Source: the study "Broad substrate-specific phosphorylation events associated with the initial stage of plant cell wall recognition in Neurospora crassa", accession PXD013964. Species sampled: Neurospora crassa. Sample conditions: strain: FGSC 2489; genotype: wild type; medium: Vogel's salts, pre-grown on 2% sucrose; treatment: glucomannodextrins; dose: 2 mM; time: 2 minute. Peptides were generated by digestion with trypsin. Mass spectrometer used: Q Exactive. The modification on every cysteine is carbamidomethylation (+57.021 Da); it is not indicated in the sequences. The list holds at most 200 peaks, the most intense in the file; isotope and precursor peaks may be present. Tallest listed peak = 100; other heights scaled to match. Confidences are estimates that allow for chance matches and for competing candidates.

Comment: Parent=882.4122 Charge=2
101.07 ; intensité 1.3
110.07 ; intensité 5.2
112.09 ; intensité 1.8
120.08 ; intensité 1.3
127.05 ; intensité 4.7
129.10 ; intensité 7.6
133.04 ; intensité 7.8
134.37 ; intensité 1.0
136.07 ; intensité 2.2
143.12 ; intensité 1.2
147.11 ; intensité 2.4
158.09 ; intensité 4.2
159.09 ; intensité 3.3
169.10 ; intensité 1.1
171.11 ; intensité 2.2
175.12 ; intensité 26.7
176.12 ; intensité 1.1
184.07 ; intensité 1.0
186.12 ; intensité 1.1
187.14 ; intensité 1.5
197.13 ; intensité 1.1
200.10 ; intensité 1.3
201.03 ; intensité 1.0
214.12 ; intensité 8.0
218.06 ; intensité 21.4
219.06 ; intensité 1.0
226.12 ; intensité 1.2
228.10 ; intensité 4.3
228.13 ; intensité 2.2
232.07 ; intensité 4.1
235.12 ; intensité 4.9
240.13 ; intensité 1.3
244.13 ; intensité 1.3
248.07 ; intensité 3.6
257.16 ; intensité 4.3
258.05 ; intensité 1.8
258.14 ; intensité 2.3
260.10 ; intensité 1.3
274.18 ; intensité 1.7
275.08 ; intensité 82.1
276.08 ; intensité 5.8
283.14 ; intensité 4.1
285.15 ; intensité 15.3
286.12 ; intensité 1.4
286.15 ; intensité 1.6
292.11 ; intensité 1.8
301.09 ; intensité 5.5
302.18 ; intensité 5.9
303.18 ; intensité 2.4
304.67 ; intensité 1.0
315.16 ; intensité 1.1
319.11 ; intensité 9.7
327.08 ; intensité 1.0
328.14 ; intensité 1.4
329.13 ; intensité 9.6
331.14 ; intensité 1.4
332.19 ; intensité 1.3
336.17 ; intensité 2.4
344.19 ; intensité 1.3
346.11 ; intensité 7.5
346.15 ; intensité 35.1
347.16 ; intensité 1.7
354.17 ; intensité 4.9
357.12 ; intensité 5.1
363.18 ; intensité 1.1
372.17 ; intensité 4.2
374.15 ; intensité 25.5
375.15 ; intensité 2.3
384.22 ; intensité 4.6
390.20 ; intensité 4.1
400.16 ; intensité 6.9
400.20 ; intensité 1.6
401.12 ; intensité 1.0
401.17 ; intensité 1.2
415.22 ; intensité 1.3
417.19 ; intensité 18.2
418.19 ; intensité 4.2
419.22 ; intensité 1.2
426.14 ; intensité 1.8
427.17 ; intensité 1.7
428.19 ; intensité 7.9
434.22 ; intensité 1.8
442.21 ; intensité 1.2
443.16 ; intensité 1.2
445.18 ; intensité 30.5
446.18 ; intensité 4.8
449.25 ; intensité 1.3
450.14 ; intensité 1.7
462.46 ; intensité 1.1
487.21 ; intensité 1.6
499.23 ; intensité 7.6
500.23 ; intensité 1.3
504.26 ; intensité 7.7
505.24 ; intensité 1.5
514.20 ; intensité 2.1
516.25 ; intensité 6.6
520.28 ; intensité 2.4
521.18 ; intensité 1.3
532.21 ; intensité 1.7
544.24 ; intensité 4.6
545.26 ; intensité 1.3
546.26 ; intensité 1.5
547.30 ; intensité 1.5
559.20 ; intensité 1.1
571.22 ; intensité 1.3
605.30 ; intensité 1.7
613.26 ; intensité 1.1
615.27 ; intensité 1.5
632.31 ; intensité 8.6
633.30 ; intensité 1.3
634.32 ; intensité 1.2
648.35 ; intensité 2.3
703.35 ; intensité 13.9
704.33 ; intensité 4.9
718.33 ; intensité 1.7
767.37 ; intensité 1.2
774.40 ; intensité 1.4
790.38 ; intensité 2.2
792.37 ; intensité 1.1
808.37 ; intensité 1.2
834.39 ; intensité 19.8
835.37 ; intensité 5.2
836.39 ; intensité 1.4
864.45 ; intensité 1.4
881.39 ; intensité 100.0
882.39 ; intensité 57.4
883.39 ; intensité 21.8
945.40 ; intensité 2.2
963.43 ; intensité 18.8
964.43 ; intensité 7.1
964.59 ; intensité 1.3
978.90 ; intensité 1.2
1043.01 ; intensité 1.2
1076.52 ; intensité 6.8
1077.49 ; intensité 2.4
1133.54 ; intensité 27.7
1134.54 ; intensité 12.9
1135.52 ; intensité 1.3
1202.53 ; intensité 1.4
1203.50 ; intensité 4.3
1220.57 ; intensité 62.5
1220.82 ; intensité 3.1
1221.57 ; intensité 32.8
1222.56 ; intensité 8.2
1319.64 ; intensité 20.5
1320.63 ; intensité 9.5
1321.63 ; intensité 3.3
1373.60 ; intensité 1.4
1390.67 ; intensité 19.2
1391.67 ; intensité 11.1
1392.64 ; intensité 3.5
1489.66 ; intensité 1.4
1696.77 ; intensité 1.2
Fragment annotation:
101.07	imm Q
112.09	imm R-NH3
133.04	a1
143.12	internal VA-CO
158.09	y1-NH3
171.11	internal VA
175.12	y1
176.12	y1 isotope
200.10	internal AQ
214.12	internal GGV
218.06	b2
219.06	b2 isotope
226.12	internal VSG-H2O
228.13	internal GVA
240.13	internal AVS-H2O
244.13	internal VSG
258.14	internal AVS
275.08	b3
285.15	internal GGVA
286.15	y2-NH3
303.18	y2
315.16	internal AVSG
331.14	internal MAQ
346.15	a4
347.16	a4 isotope
374.15	b4
375.15	b4 isotope
390.20	y3
417.19	a5
427.17	b5-H2O
445.18	b5
504.26	y4
632.31	y5
633.30	y5 isotope
703.35	y6
834.39	y7
963.43	y8
964.43	y8 isotope
1076.52	y9
1133.54	y10
1134.54	y10 isotope
1220.57	y11
1221.57	y11 isotope
1222.56	y11 2nd isotope
1319.64	y12
1390.67	y13
1391.67	y13 isotope
Assignment: CGGVAVSGLEMAQNSQR (0.99)
PTMs: only the fixed ones | Monoisotopic mass: 1762.8091 Da | Share of listed intensity explained: 56% | Bond coverage: 15 of 16 | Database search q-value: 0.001 | Protein: NADP-specific glutamate dehydrogenase (gdh, P00369) | Organism: Neurospora crassa | Cleavage: one end was not made by the enzyme